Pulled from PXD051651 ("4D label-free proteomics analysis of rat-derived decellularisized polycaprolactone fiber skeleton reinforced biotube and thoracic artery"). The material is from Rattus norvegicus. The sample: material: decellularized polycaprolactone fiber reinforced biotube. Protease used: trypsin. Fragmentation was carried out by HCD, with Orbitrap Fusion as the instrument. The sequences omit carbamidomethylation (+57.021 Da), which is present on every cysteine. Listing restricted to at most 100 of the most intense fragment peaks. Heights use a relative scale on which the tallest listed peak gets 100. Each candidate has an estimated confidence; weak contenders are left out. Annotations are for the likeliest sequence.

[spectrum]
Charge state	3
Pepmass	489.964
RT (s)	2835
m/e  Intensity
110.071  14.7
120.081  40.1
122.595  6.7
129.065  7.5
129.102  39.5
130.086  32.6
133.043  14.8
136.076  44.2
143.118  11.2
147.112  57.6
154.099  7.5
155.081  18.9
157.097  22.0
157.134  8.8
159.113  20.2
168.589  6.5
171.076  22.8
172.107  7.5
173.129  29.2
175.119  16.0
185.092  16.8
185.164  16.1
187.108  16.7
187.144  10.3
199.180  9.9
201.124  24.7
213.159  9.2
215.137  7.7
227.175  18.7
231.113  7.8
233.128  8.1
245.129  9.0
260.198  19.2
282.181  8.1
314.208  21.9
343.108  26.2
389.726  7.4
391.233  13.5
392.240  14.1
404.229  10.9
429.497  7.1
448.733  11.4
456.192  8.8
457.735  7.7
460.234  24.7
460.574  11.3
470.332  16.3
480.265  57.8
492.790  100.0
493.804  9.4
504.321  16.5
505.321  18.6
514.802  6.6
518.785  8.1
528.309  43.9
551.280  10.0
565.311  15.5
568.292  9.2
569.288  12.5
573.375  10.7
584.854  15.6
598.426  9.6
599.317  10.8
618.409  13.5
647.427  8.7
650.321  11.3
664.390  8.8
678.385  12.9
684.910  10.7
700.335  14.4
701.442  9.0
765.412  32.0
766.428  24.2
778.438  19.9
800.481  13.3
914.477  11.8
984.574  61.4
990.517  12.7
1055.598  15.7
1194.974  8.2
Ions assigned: 147.11 = y1, 260.20 = y2, 187.14 = y3++, 470.33 = y4, 598.43 = y5, 800.48 = y7, 984.57 = y9, 492.79 = y9++, 1055.60 = y10, 528.31 = y10++, 584.85 = y11++, 684.91 = y13++, 187.11 = b2, 129.10 = y1-H2O, 130.09 = y1-NH3, 392.24 = y7-NH3++, 282.18 = b3-H2O, 159.11 = a2, 314.21 = internal-SIL
Potential peptides:
1. VSILAPSSDKPLIK: 0.99
Calculated mass: 1466.8708 Da
Matched intensity: 37%
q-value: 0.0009
From protein: ATP binding cassette subfamily D member 4 (Abcd4, A0A8I5ZKA9)
Protein's organism: Rattus norvegicus
Observed mass: 1466.870 Da
Stretches of unproven order: P6-S7, S8-D9